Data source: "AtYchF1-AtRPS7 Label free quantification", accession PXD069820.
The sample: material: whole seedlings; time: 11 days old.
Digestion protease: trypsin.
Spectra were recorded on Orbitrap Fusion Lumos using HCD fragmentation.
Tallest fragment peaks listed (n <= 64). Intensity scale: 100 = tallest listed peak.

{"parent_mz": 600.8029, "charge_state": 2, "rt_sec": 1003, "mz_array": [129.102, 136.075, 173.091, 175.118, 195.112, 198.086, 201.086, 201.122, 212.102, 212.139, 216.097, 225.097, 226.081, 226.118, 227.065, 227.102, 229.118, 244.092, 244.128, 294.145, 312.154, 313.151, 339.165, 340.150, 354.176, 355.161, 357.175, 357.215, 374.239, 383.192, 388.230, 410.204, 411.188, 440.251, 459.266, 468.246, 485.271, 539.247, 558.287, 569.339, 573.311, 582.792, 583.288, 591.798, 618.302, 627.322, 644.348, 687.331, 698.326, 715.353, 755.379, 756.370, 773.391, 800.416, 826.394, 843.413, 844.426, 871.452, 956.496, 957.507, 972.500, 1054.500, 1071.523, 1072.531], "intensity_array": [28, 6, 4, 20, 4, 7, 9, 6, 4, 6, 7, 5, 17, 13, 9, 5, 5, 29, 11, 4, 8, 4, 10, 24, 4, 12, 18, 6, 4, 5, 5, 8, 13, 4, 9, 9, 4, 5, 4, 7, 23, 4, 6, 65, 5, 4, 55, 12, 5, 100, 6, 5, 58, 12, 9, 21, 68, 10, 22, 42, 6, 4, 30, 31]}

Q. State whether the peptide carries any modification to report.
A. Negative.

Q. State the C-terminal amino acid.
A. R (arginine).

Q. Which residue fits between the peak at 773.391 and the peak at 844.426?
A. The distance between the peaks is 71.035, which fits the residue mass of alanine (A), 71.037.

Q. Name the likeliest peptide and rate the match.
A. QDLAEANANVR
Chance of being right: 99%

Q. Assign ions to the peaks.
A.
ion	m/z
y1	175.118
y3	388.230
y4	459.266
y5	573.311
y6	644.348
y7	773.391
y8	844.426
y9	957.507
y10	1072.531
b2	244.092
b3	357.175
y6-NH3	627.322
y7-H2O	755.379
y7-NH3	756.370
b2-H2O	226.081
b2-NH3	227.065
b3-H2O	339.165
b3-NH3	340.150
b4-H2O	410.204
b4-NH3	411.188
b5-H2O	539.247
a2	216.097
precursor-H2O++	591.798
internal AE-CO	173.091
internal AE	201.086
internal DL-CO	201.122
internal DL	229.118
Likely also present: KDIQPWQER, charge 2, m/z 600.31; its peaks: b2 244.128, b3 357.215, b4 485.271, y4 618.302, y5 715.353, y6 843.413, y7 956.496, y8 1071.523